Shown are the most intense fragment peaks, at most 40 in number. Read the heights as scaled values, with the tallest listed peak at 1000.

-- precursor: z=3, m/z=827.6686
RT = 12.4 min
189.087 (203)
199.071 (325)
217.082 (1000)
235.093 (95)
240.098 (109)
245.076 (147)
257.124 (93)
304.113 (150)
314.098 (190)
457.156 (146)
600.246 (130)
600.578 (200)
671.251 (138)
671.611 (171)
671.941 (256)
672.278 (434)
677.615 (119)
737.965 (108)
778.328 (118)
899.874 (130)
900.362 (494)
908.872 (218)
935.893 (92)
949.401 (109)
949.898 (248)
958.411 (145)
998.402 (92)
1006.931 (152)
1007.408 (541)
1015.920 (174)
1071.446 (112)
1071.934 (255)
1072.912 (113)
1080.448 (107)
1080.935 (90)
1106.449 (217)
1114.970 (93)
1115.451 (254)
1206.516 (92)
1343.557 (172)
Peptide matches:
#1 QQQEKEDAEHHPDEDVDESES	90%
PTMs: none; Theoretical neutral mass: 2479.9848 Da; Error: -0.3 ppm; Share of listed intensity explained: 67%; Cleavages seen: 6 of 20; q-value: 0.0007; Source protein: Crooked neck-like protein 1 (CRNKL1, Q9BZJ0); Taxon: Homo sapiens; Residues the ladder does not order: Q3-D15, E20-S21
Annotation: 235.093 is y2, 257.124 is b2, 908.872 is b15++, 958.411 is b16++, 1015.920 is b17++, 1080.448 is b18++, 217.082 is y2-H2O, 304.113 is y3-H2O, 240.098 is b2-NH3, 1343.557 is b11-NH3, 672.278 is b11-NH3++, 778.328 is b13-NH3++, 899.874 is b15-H2O++, 900.362 is b15-NH3++, 949.401 is b16-H2O++, 949.898 is b16-NH3++, 1007.408 is b17-NH3++, 1071.446 is b18-H2O++, 1071.934 is b18-NH3++, 1115.451 is b19-NH3++, 245.076 is int(ED), 457.156 is int(PDED), 671.251 is int(PDEDVD)

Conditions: Taxon: Homo sapiens. The digesting enzyme was trypsin. Acquisition: HCD on Orbitrap Exploris 480.